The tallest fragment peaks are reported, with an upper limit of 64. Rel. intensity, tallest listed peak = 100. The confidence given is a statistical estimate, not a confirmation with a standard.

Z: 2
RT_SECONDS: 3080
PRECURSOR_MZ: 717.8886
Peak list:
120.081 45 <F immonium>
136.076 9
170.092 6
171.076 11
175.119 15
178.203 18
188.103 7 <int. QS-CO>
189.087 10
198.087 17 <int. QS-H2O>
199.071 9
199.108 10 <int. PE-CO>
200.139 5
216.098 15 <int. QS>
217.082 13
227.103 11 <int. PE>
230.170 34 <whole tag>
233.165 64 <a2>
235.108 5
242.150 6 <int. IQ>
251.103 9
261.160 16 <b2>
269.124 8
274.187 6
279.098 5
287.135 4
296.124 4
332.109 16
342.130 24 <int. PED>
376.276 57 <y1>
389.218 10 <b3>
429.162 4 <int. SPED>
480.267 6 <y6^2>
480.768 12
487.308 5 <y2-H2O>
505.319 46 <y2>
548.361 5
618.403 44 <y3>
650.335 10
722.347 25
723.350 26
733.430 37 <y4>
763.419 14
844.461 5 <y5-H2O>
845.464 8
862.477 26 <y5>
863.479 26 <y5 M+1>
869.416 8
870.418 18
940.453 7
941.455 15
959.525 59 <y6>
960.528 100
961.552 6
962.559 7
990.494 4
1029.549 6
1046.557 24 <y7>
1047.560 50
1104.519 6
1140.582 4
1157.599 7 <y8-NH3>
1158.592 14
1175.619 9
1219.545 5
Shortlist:
#1 FIQSPEDLEK(+229.16) (99%)
Share of listed intensity explained: 54%
Bond coverage: 8 of 9

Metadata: Biological source: Mus musculus. Experimental condition: run type: fraction series; material: liver; genotype: Hlcs floxed; time: 24 h fasted; tmt mix: eGFP-injected control and iCre-injected Hlcs liver knockout; fraction: 19. Digest: trypsin. MS2 spectra: HCD, acquired on Orbitrap Fusion Lumos.